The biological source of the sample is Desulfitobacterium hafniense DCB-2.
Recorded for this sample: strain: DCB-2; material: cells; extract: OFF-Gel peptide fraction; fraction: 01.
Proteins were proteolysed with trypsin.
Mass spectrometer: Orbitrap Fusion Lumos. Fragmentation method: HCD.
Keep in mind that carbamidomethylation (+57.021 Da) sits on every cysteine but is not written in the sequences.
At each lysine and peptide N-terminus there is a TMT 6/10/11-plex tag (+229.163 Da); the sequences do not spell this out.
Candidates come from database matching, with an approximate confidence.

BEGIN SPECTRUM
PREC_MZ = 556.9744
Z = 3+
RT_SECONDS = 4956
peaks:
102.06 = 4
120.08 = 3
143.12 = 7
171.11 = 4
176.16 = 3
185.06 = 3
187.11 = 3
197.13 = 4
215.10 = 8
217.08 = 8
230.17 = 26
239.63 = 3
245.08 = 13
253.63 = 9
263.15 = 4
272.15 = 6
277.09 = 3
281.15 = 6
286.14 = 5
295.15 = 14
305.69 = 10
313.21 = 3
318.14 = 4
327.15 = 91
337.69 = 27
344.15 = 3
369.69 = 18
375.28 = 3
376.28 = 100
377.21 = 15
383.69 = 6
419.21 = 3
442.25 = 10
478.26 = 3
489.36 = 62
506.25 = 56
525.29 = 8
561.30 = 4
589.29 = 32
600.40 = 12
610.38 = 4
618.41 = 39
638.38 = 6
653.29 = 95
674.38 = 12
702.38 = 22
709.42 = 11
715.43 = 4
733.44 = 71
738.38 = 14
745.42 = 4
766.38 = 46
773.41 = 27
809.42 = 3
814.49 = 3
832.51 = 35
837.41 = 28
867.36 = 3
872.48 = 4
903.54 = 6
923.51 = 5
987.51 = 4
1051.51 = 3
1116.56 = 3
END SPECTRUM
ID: M[Oxidation]EM[Oxidation]IAVDELK
P(correct): 99%
Modifications: oxidation on M1 and oxidation on M3
Chemical formula: C66[13C]8H127N13[15N]2O23S2
Theoretical neutral mass: 1667.8880 Da
Taxon: Desulfitobacterium hafniense
Observed mass: 1667.901 Da
Fragment assignments:
ion	m/z
y1	376.28
y2	489.36
y3	618.41
y4	733.44
y5	832.51
y6	903.54
b1	377.21
b2	506.25
b3	653.29
b4	766.38
b5	837.41
b7	1051.51
y3-H2O	600.40
y4-H2O	715.43
y5-H2O	814.49
b2-CH4SO	442.25
b3-CH4SO	589.29
b4-CH4SO	702.38
b5-CH4SO	773.41
b6-CH4SO	872.48
b7-CH4SO	987.51
b8-CH4SO	1116.56
a2	478.26
a4	738.38
a5	809.42
int AV-CO	143.12
int AV	171.11
int VD-CO	187.11
int VD	215.10
int DE-CO	217.08
int DE	245.08
int EM[Oxidation]	277.09
int AVD	286.14
int VDE	344.15
Imm-E	102.06
intact tag	230.17